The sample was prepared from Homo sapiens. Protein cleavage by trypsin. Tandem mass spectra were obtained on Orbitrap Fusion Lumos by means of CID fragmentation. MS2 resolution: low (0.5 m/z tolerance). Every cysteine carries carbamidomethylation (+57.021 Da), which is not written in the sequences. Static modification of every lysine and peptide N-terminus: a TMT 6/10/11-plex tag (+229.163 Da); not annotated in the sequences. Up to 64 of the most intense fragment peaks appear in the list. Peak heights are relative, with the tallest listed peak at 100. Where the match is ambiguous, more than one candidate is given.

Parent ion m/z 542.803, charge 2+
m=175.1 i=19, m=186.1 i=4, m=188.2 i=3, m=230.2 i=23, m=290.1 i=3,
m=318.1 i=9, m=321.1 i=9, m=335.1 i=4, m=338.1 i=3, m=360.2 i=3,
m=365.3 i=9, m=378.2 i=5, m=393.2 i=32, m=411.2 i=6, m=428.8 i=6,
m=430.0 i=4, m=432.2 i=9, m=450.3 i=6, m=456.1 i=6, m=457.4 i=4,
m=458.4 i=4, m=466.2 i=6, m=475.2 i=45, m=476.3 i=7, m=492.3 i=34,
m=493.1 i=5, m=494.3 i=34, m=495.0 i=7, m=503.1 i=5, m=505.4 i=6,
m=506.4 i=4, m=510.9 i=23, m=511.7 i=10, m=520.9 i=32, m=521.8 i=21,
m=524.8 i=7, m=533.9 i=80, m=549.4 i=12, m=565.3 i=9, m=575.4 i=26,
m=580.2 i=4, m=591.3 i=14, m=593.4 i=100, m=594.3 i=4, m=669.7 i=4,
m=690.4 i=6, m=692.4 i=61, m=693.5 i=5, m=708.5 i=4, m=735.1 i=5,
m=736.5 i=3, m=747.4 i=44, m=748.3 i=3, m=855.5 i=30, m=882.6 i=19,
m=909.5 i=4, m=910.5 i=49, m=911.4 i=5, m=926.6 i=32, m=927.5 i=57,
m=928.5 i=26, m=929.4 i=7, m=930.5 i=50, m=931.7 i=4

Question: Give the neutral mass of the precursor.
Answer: With 1.00728 as the proton mass, (m/z − 1.00728) × 2 = 1083.591 Da.

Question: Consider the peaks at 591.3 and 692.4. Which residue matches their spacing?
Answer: The difference is 101.1, which corresponds to threonine (T), residue mass 101.0.

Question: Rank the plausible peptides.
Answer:
  YTVPGYR (prob. 0.99)

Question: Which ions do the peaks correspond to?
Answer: 175.1 = y1, 321.1 = y2-NH3, 365.3 = a1, 378.2 = y3-NH3, 393.2 = b1, 466.2 = a2, 492.3 = y4, 493.1 = y4 13C, 494.3 = b2, 533.9 = parent-H2O++, 565.3 = a3, 575.4 = b3-H2O, 591.3 = y5, 593.4 = b3, 594.3 = b3 13C, 690.4 = b4, 692.4 = y6, 693.5 = y6 13C, 747.4 = b5, 748.3 = b5 13C, 910.5 = b6, 911.4 = b6 13C